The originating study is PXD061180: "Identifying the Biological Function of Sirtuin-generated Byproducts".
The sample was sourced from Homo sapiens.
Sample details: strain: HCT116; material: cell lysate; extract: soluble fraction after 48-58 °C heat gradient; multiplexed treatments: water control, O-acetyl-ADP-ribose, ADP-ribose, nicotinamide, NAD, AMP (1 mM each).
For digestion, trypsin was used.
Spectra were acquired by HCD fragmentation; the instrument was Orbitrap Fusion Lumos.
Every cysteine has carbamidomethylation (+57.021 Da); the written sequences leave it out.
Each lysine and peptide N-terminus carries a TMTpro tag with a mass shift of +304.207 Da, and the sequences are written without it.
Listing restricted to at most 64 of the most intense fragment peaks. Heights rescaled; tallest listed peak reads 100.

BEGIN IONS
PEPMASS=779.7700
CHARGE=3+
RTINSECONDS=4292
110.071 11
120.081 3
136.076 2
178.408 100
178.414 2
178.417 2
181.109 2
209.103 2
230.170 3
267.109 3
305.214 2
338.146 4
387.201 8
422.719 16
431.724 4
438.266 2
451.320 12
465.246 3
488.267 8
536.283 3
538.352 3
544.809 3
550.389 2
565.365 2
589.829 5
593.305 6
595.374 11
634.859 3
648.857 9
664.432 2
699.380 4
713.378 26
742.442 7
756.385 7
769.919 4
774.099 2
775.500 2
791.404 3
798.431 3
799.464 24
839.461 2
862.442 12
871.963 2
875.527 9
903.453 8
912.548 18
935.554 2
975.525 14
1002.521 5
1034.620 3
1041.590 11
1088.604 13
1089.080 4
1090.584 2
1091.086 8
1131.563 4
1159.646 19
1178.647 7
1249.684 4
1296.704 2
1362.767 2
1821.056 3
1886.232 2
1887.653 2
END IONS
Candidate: CAGPTALLAHEIGFGSK [very high, 99%]
Mods: only the fixed ones
Theoretical neutral mass: 2336.2808 Da
Mass error: +3.2 ppm
Explained intensity: 53%
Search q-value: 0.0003
Source protein: Parkinson disease protein 7 (PARK7, Q99497)
Order not fixed by the main ion series: P4-T5
Fragment ions:
immonium H 110.071
immonium F 120.081
AH-CO internal 181.109
AH internal 209.103
HE internal 267.109
cleaved tag 305.214
AHE internal 338.146
y1+ 451.320
b1+ 465.246
b2+ 536.283
y2+ 538.352
y8++ 589.829
b3+ 593.305
y3+ 595.374
b10++ 648.857
b11++ 713.378
y4+ 742.442
b12++ 769.919
precursor-NH3+++ 774.099
b5+ 791.404
b13++ 798.431
y5+ 799.464
b6+ 862.442
b14++ 871.963
y6+ 912.548
b7+ 975.525
y7+ 1041.590
b8+ 1088.604
b9+ 1159.646
y8+ 1178.647
y9+ 1249.684
b10+ 1296.704
y10+ 1362.767